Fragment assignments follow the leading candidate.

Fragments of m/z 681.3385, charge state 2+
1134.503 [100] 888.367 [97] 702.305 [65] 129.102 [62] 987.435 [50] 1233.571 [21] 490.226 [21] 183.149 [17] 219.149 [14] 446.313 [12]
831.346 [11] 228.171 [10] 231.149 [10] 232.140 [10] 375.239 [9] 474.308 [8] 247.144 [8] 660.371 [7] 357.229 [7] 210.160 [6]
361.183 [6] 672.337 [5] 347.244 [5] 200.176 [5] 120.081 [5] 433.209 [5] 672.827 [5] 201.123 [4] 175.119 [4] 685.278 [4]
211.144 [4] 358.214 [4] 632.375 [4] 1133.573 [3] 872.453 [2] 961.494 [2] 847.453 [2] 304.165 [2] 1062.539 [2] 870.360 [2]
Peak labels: 175.119 y1, 232.140 y2, 361.183 y3, 490.226 y4, 702.305 y6, 831.346 y7, 888.367 y8, 987.435 y9, 1134.503 y10, 1233.571 y11, 228.171 b2, 375.239 b3, 474.308 b4, 660.371 b6, 872.453 b8, 685.278 y6-NH3, 870.360 y8-H2O, 210.160 b2-H2O, 211.144 b2-NH3, 357.229 b3-H2O, 358.214 b3-NH3, 200.176 a2, 347.244 a3, 446.313 a4, 632.375 a6, 672.337 precursor-H2O²⁺, 672.827 precursor-NH3²⁺, 219.149 int. VF-CO, 247.144 int. VF, 304.165 int. FVG, 433.209 int. FVGE, 120.081 F immonium
Call: KVFVGEPDEEGR
Probability correct: 99%
Modified residues: none
Elemental formula: C59H92N16O21
Matched intensity: 83%
Bonds covered: 10 of 11
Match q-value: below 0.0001
Source protein: Inactive ATP-dependent zinc metalloprotease FTSHI 3 (KIW84_011624, A0A9D5BFE7)
Protein positions: 515-526
Protein's organism: Pisum sativum

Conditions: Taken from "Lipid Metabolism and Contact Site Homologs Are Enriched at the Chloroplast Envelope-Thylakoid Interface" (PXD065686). The sample derives from Lathyrus oleraceus. Sample conditions: material: chloroplast membrane fraction; extract: sucrose gradient membrane fraction, in-gel tryptic digest. The digestion used trypsin. The spectra were recorded on Orbitrap Eclipse.